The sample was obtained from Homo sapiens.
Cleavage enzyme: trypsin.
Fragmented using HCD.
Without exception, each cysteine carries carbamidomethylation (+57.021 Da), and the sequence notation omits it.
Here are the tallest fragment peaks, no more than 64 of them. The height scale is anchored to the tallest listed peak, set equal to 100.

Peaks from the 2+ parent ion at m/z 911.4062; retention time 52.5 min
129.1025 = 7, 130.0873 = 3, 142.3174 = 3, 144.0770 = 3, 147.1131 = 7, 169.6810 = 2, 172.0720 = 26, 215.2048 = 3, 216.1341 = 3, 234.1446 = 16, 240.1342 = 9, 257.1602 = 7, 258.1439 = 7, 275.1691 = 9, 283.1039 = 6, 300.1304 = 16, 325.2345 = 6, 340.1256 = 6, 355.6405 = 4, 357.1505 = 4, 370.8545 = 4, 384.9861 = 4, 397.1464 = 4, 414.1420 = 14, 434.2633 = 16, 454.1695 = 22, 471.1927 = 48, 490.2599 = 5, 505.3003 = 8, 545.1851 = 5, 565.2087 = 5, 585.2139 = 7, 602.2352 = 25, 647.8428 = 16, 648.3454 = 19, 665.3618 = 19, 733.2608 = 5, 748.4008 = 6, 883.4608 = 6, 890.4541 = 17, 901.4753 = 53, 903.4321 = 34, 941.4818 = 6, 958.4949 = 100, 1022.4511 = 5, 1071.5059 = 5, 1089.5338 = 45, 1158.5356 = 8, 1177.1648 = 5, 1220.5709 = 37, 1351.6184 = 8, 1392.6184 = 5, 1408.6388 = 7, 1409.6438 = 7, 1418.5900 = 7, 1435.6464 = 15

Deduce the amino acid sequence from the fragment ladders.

The precursor at m/z 911.4062, charge 2+, has a neutral mass of 1820.798 Da.

Reading the y ions from the C-terminus, with water plus a proton (19.018) as the start:
y1 147.1131: +128.0953 = K
y2 234.1446: +87.0315 = S
y4 434.2633: +200.1187 = a gap that could be L/I + S, or T + V
y5 505.3003: +71.0370 = A
y(n) 901.4753: +396.1750 = residues left unassigned
y(n) 958.4949: +57.0196 = G
y(n) 1089.5338: +131.0389 = M
y(n) 1220.5709: +131.0371 = M
y(n) 1351.6184: +131.0475 = M
y(n) 1408.6388: +57.0204 = G
From the last y ion up to MH+: 413.17 = residues left unassigned

Take a proton (1.007) as the start and read the b series from the N-terminus:
b(n) 172.0720: +171.0647 = a gap that could be G + N
b(n) 300.1304: +128.0584 = Q
b(n) 357.1505: +57.0201 = G
b(n) 471.1927: +114.0422 = perhaps N, or G + G
b(n) 602.2352: +131.0425 = M

Across the two ladders, b 357.1505 to the complement of y 1408.6388: 57.02 = G

These singly charged ions give only part of the sequence: {171.0647}QGGGMMMG{396.1750}A{200.1187}SK.

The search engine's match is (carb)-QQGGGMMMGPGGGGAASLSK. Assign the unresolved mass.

The gap of 171.0647 is (carb)-Q, calculated 171.064.
The gap of 396.1750 is PGGGGA, calculated 396.176.
The gap of 200.1187 is SL, calculated 200.116.
Total: 1820.797 Da calculated, 1820.798 Da from the precursor.

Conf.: very strong
Peak assignments:
y12 958.49
y11 901.48
b5 471.19
y13 1089.53
y14 1220.57
b1 172.07
b6 602.24
b5-NH3 454.17
y4 434.26
y2 234.14
b2 300.13
y15 1351.62
y5 505.30
y16 isotope 1409.64
y16 1408.64
y1 147.11
b6-NH3 585.21
y1-H2O 129.10
y11-H2O 883.46
b3-NH3 340.13
b2-NH3 283.10
b3 357.15
b4-NH3 397.15
y2-H2O 216.13
y1-NH3 130.09
a1 144.08